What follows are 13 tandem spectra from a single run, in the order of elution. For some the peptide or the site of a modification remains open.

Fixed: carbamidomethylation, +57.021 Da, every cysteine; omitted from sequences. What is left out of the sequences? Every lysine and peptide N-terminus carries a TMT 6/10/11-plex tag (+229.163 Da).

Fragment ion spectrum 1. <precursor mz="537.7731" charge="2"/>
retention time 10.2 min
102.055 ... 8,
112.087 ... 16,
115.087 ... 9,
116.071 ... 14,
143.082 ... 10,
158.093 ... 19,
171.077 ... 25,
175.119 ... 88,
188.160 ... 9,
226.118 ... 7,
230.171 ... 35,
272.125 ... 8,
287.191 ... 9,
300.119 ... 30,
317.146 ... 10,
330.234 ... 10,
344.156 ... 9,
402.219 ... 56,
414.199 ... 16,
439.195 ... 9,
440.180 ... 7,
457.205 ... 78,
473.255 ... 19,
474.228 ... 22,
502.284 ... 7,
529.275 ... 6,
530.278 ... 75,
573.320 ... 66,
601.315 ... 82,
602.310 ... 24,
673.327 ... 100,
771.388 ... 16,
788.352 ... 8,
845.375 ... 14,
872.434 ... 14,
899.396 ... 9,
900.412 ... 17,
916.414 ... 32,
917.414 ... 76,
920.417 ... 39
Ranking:
1) GDAGAP(+15.99)GER: 75%
2) none of these: 25%
Fragment annotation: 175.119 y1, 474.228 y4, 673.327 y7, 788.352 y8, 287.191 b1, 402.219 b2, 473.255 b3, 530.278 b4, 601.315 b5, 771.388 b7, 158.093 y1-NH3, 344.156 y3-NH3, 457.205 y4-NH3, 502.284 a4, 573.320 a5, 143.082 P(+15.99)G-CO internal, 171.077 P(+15.99)G internal, 300.119 P(+15.99)GE internal, 102.055 imm(E), 112.087 imm(R-NH3), 230.171 intact tag

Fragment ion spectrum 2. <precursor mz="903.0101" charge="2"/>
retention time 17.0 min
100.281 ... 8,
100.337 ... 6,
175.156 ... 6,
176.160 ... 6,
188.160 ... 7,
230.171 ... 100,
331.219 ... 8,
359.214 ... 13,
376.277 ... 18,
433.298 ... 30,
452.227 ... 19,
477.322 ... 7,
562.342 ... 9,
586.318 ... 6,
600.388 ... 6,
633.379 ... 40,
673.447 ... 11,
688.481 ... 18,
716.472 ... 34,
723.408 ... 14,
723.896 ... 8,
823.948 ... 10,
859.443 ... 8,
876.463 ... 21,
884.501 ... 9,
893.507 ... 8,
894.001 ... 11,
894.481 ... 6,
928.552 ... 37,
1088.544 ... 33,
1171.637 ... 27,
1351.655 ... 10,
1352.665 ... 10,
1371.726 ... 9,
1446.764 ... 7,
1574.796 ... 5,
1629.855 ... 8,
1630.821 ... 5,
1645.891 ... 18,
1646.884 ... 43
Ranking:
1) EKPDQDAEGK picked at isotope +1: 99%
PTMs: only the fixed ones
Formula: C69[13C]12H133N16[15N]3O26
Monoisotopic mass: 1802.9983 Da
Matched intensity: 67%
Backbone bonds with an ion: 7 of 9
Species: Homo sapiens
Fragment annotation: 376.277 y1, 433.298 y2, 562.342 y3, 633.379 y4, 876.463 y6, 1088.544 y8, 723.408 y9(2+), 359.214 b1, 716.472 b2, 928.552 b4, 1171.637 b6, 586.318 b6(2+), 1371.726 b8, 859.443 y6-NH3, 331.219 a1, 688.481 a2, 893.507 parent-H2O(2+), 894.001 parent-NH3(2+), 230.171 intact tag

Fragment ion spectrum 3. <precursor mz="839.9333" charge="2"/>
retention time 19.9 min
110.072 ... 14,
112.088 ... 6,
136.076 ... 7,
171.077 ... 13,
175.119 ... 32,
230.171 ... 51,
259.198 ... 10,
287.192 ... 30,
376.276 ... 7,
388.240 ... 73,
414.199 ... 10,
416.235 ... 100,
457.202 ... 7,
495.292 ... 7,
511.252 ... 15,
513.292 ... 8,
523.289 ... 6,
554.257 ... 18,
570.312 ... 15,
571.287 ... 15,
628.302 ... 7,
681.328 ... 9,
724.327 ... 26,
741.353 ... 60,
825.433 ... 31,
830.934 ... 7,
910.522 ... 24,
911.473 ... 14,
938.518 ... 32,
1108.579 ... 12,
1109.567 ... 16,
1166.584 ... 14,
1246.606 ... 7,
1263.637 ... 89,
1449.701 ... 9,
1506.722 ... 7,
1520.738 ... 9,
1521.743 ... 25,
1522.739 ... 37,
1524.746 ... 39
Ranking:
1) GEPGPTGLP(+15.99)GPP(+15.99)GER: 75%
2) none of these: 25%
Fragment annotation: 175.119 y1, 571.287 y5, 628.302 y6, 741.353 y7, 911.473 y9, 1109.567 y11, 1166.584 y12, 1263.637 y13, 287.192 b1, 416.235 b2, 513.292 b3, 570.312 b4, 825.433 b7, 938.518 b8, 1108.579 b10, 457.202 y4-NH3, 554.257 y5-NH3, 724.327 y7-NH3, 1246.606 y13-NH3, 259.198 a1, 388.240 a2, 910.522 a8, 830.934 parent-H2O(2+), 171.077 P(+15.99)G internal, 523.289 PGPTGL internal, 112.088 imm(R-NH3), 230.171 intact tag

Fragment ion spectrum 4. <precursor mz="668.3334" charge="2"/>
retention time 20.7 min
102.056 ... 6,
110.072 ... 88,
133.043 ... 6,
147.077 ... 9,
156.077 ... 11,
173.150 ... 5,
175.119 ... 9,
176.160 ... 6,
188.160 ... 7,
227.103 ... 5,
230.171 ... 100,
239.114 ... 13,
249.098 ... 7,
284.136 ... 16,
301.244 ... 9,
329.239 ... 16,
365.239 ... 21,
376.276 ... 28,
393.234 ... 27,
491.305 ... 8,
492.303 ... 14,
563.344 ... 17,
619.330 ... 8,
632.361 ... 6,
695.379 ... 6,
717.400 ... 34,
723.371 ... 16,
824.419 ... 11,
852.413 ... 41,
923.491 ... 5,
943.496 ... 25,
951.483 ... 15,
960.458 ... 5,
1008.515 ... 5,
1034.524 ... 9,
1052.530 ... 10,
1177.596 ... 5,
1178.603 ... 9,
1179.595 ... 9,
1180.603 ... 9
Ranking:
1) VYACEVTHQ: 99%
PTMs: only the fixed ones
Formula: C55[13C]4H91N14[15N]O18S
Monoisotopic mass: 1334.6492 Da
Matched intensity: 60%
Backbone bonds with an ion: 8 of 8
Fragment annotation: 147.077 y1, 284.136 y2, 329.239 b1, 492.303 b2, 563.344 b3, 723.371 b4, 852.413 b5, 951.483 b6, 1052.530 b7, 1034.524 b7-H2O, 301.244 a1, 695.379 a4, 824.419 a5, 923.491 a6, 102.056 imm(E), 110.072 imm(H), 133.043 imm(C(cam)), 230.171 intact tag

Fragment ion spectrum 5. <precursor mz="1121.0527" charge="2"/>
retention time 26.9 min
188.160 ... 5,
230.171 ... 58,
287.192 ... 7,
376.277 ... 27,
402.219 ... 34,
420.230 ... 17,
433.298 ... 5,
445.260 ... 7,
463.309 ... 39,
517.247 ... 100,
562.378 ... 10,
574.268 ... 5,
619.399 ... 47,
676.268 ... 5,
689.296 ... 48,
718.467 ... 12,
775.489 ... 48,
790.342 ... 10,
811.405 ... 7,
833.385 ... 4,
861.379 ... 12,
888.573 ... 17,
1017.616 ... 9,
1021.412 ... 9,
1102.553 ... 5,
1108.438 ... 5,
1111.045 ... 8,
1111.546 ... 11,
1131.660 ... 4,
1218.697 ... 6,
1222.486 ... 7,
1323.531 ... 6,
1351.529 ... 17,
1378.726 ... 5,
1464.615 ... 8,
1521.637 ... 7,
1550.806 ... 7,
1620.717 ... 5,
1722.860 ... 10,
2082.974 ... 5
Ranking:
1) GDN(+0.98)GDTACSNEIGVGVSK picked at isotope +2: 90%
PTMs: deamidation on N3
Formula: C85[13C]8H153N23[15N]2O36S
Monoisotopic mass: 2238.0840 Da
Matched intensity: 91%
Backbone bonds with an ion: 17 of 17
Species: Homo sapiens
Fragment annotation: 376.277 y1, 463.309 y2, 562.378 y3, 619.399 y4, 718.467 y5, 775.489 y6, 888.573 y7, 1017.616 y8, 1131.660 y9, 1218.697 y10, 1378.726 y11, 1550.806 y13, 1722.860 y15, 287.192 b1, 402.219 b2, 517.247 b3, 574.268 b4, 689.296 b5, 790.342 b6, 861.379 b7, 1021.412 b8, 1108.438 b9, 1222.486 b10, 1351.529 b11, 1464.615 b12, 1521.637 b13, 1620.717 b14, 833.385 a7, 1323.531 a11, 1111.045 parent-H2O(2+), 1111.546 parent-NH3(2+), 230.171 intact tag

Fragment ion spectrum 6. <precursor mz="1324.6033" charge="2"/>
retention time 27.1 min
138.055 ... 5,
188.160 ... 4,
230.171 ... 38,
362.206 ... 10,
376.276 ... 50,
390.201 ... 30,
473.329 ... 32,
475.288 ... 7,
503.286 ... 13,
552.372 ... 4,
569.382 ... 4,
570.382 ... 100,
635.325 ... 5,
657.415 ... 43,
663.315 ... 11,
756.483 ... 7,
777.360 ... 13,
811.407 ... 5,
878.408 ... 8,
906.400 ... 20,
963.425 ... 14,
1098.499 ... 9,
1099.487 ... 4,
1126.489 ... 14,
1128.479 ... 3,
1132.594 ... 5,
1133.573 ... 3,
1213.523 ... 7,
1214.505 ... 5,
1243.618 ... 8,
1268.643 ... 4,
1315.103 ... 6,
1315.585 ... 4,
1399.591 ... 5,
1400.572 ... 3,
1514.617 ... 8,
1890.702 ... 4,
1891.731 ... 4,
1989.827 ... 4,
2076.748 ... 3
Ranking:
1) CICNEGYSGEDCSEVSPPK picked at isotope +2: 99%
PTMs: only the fixed ones
Formula: C103[13C]8H174N26[15N]2O40S3
Monoisotopic mass: 2645.1813 Da
Matched intensity: 87%
Backbone bonds with an ion: 15 of 18
Species: Homo sapiens
Fragment annotation: 376.276 y1, 473.329 y2, 570.382 y3, 657.415 y4, 756.483 y5, 1132.594 y8, 390.201 b1, 503.286 b2, 663.315 b3, 777.360 b4, 906.400 b5, 963.425 b6, 1126.489 b7, 1213.523 b8, 1399.591 b10, 1514.617 b11, 1890.702 b14, 552.372 y3-H2O, 362.206 a1, 475.288 a2, 635.325 a3, 878.408 a5, 1098.499 a7, 230.171 intact tag

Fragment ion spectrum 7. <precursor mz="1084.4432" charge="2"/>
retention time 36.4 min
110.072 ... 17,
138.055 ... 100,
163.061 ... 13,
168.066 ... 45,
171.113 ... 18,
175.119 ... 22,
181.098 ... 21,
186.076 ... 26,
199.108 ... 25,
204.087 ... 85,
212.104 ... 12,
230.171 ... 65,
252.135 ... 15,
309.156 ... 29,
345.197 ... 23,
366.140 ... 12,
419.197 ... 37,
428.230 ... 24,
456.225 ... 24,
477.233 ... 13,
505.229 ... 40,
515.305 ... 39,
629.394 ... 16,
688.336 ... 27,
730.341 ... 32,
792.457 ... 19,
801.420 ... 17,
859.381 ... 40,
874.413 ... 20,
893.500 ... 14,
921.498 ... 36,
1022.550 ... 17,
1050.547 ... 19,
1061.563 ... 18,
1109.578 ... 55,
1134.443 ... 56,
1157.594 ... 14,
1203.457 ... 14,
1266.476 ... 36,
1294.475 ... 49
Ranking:
1) DCPQECDCPPNFPTAM: 90%
PTMs: only the fixed ones
Formula: C86[13C]4H135N22[15N]O31S4
Monoisotopic mass: 2166.8682 Da
Matched intensity: 39%
Backbone bonds with an ion: 7 of 15
Species: Homo sapiens
Fragment annotation: 419.197 y4, 874.413 y8, 345.197 b1, 505.229 b2, 730.341 b4, 859.381 b5, 1134.443 b7, 1294.475 b8, 477.233 a2, 1266.476 a8, 309.156 PPN internal, 456.225 PPNF internal, 230.171 intact tag

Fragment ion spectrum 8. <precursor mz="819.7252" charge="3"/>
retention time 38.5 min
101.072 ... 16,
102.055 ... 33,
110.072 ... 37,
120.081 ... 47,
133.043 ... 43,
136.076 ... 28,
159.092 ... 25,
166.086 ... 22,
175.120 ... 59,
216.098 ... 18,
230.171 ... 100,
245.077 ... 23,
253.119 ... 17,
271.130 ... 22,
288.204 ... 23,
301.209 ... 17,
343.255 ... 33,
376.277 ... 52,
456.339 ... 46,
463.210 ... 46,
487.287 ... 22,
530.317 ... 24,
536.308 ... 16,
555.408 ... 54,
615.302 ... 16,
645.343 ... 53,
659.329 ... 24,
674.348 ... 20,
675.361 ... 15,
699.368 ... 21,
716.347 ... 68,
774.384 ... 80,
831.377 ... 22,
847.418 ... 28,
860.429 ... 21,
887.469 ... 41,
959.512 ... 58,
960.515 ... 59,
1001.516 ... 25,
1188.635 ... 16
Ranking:
1) NSVDELNNNVEAVSQTSSSSF: 90%
PTMs: only the fixed ones
Formula: C98[13C]4H162N27[15N]O42
Monoisotopic mass: 2456.1506 Da
Matched intensity: 33%
Backbone bonds with an ion: 7 of 20
Species: Homo sapiens
Fragment annotation: 166.086 y1, 253.119 y2, 530.317 b3, 645.343 b4, 774.384 b5, 887.469 b6, 1001.516 b7, 101.072 imm(Q), 102.055 imm(E), 120.081 imm(F), 230.171 intact tag

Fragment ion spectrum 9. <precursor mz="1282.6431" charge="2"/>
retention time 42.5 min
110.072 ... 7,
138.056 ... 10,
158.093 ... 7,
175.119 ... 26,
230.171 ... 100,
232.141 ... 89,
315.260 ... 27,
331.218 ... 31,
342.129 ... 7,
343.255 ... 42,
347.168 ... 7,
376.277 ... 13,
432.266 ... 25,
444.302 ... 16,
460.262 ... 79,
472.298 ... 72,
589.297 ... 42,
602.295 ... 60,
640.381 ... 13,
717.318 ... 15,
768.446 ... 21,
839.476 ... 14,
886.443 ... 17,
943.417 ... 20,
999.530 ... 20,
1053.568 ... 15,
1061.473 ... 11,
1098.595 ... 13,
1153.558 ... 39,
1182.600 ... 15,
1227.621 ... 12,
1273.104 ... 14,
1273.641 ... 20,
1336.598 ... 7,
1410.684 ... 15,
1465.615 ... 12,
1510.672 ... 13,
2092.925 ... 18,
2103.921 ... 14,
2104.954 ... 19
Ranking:
1) TEPGGSQLVEQFTQQDLEDGR picked at isotope +1: 90%
PTMs: only the fixed ones
Formula: C105[13C]4H172N29[15N]O41
Monoisotopic mass: 2562.2401 Da
Matched intensity: 51%
Backbone bonds with an ion: 11 of 20
Species: Homo sapiens
Fragment annotation: 175.119 y1, 232.141 y2, 347.168 y3, 589.297 y5, 1061.473 y9, 1336.598 y11, 331.218 b1, 460.262 b2, 886.443 b7, 999.530 b8, 1098.595 b9, 1227.621 b10, 158.093 y1-NH3, 943.417 y8-NH3, 432.266 a2, 1273.104 parent-H2O(2+), 230.171 intact tag

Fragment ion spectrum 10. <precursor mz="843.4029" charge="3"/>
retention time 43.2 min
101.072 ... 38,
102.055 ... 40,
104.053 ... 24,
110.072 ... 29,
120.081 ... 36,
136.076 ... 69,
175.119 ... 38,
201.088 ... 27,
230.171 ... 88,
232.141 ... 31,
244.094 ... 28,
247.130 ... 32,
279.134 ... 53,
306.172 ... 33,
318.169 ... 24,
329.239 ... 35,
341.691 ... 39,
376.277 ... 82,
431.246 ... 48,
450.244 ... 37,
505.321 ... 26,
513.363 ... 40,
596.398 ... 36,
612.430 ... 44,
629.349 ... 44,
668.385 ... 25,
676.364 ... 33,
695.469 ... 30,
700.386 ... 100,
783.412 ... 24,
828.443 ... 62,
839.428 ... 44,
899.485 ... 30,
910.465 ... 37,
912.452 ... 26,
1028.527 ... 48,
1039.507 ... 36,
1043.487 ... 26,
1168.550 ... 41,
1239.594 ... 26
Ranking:
1) SNPTAQAECTAEEAYTLTEGR: 99%
PTMs: only the fixed ones
Formula: C101[13C]4H167N28[15N]O41S
Monoisotopic mass: 2527.1700 Da
Matched intensity: 55%
Backbone bonds with an ion: 14 of 20
Species: Homo sapiens
Fragment annotation: 175.119 y1, 232.141 y2, 676.364 y6, 839.428 y7, 910.465 y8, 1039.507 y9, 1168.550 y10, 1239.594 y11, 431.246 b2, 629.349 b4, 700.386 b5, 828.443 b6, 899.485 b7, 1028.527 b8, 201.088 AE internal, 101.072 imm(Q), 102.055 imm(E), 136.076 imm(Y), 230.171 intact tag

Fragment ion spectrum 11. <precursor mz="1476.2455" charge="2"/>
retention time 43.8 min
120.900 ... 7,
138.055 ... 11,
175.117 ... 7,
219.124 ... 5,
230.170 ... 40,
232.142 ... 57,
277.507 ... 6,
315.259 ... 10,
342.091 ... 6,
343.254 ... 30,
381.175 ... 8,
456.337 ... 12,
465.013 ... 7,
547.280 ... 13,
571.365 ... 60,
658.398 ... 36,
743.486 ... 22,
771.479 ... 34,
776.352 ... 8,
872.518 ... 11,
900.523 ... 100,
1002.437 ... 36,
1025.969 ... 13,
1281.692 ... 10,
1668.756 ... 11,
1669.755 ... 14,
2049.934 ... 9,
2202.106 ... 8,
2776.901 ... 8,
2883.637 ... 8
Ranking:
1) LLDSLEPPGEPGPSTNIPENDTVDGR picked at isotope +3: 45%
2) LLDSLEPPGEPGPSTN(+0.98)IPENDTVDGR picked at isotope +2: 45%
Species: Homo sapiens
Fragment annotation (best match): 175.117 y1, 232.142 y2, 547.280 y5, 776.352 y7, 1002.437 y9, 343.254 b1, 456.337 b2, 571.365 b3, 658.398 b4, 771.479 b5, 900.523 b6, 315.259 a1, 743.486 a5, 381.175 EPPG internal, 230.170 intact tag

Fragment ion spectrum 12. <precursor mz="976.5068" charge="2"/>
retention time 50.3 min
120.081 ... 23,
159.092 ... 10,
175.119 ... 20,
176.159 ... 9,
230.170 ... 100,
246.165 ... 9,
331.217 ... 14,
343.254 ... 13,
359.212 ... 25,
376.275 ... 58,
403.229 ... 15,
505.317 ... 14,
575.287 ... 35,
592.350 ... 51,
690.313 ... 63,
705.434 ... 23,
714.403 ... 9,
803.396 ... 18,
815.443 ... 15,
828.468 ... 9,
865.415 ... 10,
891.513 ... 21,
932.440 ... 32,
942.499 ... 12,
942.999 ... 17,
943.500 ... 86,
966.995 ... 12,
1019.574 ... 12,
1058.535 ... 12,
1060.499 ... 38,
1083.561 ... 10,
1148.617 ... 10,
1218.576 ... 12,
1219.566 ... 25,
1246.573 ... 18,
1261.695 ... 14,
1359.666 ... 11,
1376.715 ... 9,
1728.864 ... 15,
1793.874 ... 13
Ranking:
1) ETDDLEQWISEK picked at isotope +1: 99%
PTMs: only the fixed ones
Formula: C80[13C]8H137N17[15N]2O30
Monoisotopic mass: 1949.9988 Da
Matched intensity: 65%
Backbone bonds with an ion: 10 of 11
Species: Homo sapiens
Fragment annotation: 376.275 y1, 505.317 y2, 592.350 y3, 705.434 y4, 891.513 y5, 1019.574 y6, 1148.617 y7, 1261.695 y8, 1376.715 y9, 359.212 b1, 575.287 b3, 690.313 b4, 803.396 b5, 932.440 b6, 1060.499 b7, 1246.573 b8, 1359.666 b9, 331.217 a1, 1218.576 a8, 966.995 parent-H2O(2+), 159.092 imm(W), 230.170 intact tag

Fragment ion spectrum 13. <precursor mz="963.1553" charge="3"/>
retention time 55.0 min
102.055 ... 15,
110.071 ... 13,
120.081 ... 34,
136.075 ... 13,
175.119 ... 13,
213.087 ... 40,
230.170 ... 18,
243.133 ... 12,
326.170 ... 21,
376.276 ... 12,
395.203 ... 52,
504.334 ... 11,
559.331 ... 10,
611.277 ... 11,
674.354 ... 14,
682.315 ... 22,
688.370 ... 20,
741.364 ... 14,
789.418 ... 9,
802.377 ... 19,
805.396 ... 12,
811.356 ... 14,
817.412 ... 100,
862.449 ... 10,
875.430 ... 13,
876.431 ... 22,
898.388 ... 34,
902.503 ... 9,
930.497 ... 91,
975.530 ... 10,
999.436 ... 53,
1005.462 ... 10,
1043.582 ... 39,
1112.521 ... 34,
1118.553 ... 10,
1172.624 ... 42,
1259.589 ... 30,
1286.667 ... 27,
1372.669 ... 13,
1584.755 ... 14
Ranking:
1) DDTIMATESEVTAFAVLDQDQK picked at isotope +2: 90%
PTMs: only the fixed ones
Formula: C118[13C]8H203N27[15N]2O45S
Monoisotopic mass: 2884.4418 Da
Matched intensity: 16%
Backbone bonds with an ion: 7 of 21
Species: Homo sapiens
Fragment annotation: 376.276 y1, 504.334 y2, 862.449 y5, 975.530 y6, 674.354 b4, 805.396 b5, 876.431 b6, 102.055 imm(E), 120.081 imm(F), 230.170 intact tag

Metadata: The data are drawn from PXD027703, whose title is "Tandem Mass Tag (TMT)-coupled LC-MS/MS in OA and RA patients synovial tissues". This sample is of Homo sapiens origin. Quantitative proteomics comparing synovial tissue from rheumatoid arthritis and osteoarthritis patients undergoing joint replacement. Patient samples were pooled into three groups per disease, TMT-labelled, combined into one multiplex and fractionated by high pH reversed phase; each run is one fraction of the mixed sample. The sample: run type: fraction series; material: synovial tissue; mixed groups: rheumatoid arthritis pools and osteoarthritis pools; extract: high pH reversed-phase peptide fraction. The protease here was trypsin. The fragmentation method was HCD, and the measurements were made on Q Exactive.